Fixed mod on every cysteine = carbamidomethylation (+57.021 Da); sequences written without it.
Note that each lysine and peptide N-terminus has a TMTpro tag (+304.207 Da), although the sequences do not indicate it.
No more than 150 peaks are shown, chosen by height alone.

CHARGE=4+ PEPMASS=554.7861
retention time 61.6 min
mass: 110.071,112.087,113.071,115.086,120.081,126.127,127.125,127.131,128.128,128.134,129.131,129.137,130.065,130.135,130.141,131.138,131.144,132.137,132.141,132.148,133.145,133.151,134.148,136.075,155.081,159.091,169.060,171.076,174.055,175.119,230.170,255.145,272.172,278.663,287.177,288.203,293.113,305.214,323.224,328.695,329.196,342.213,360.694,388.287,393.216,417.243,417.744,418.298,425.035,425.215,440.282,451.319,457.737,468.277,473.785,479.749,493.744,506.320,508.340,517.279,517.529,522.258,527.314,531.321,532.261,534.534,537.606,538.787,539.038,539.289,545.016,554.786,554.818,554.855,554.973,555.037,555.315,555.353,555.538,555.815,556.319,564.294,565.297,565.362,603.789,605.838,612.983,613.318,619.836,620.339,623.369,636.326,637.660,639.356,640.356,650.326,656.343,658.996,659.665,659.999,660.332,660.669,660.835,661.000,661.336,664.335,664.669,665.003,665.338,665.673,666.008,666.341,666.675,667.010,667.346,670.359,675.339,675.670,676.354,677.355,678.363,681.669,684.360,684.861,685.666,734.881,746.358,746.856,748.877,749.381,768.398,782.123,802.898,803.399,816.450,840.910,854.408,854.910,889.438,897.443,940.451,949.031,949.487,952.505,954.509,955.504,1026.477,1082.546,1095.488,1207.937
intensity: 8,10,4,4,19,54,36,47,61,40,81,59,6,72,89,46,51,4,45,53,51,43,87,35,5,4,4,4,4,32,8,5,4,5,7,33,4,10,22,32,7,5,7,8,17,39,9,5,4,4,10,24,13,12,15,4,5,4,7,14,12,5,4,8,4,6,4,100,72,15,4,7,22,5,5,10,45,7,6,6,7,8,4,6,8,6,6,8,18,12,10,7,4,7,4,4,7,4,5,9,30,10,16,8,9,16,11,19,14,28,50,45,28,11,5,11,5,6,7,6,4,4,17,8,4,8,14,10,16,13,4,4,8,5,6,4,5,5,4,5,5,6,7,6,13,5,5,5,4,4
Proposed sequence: SRLGDLYEEEM(+15.99)RELR (confident)
Modifications: oxidation on M11
Formula: C87[13C]7H155N25[15N]2O32S
Explained intensity: 60%
Bond coverage: 8 of 14
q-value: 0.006
From protein: Vimentin (VIM, P08670)
Position in protein: 144-158
Fragment annotation: p-CH4SO 4+ = 538.787, reporter ion = 130.141, reporter ion = 134.148, reporter ion = 129.131, p-CH4SO 4+ M+1 = 539.038, reporter ion = 130.135, reporter ion = 128.128, reporter ion = 129.137, reporter ion = 126.127, reporter ion = 132.148, reporter ion = 131.144, reporter ion = 133.145, reporter ion = 127.131, reporter ion = 131.138, reporter ion = 132.141, reporter ion = 133.151, reporter ion = 128.134, y3 = 417.243, reporter ion = 127.125, immonium Y = 136.075, y2 = 288.203, y1 = 175.119, y5-CH4SO 2+ = 328.695, b8 2+ = 619.836, y6-CH4SO 2+ = 393.216, b9 2+ = 684.360, b10 2+ = 748.877, p-CH4SO 4+ M+2 = 539.289, b6 2+ = 473.785, b10 2+ M+1 = 749.381, b8 2+ M+1 = 620.339, whole tag = 305.214, immonium R-NH3 = 112.087, b2-NH3 = 531.321, b9 2+ M+1 = 684.861, p 4+ = 554.786, y5 2+ = 360.694, y4 2+ = 287.177, y5-CH4SO 2+ M+1 = 329.196, b5-NH3 = 816.450, y4-NH3 2+ = 278.663, reporter ion = 132.137, y6 2+ = 425.215

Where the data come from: Species: Homo sapiens. Peptides were generated by digestion with trypsin. Instrument: Orbitrap Exploris 480, HCD.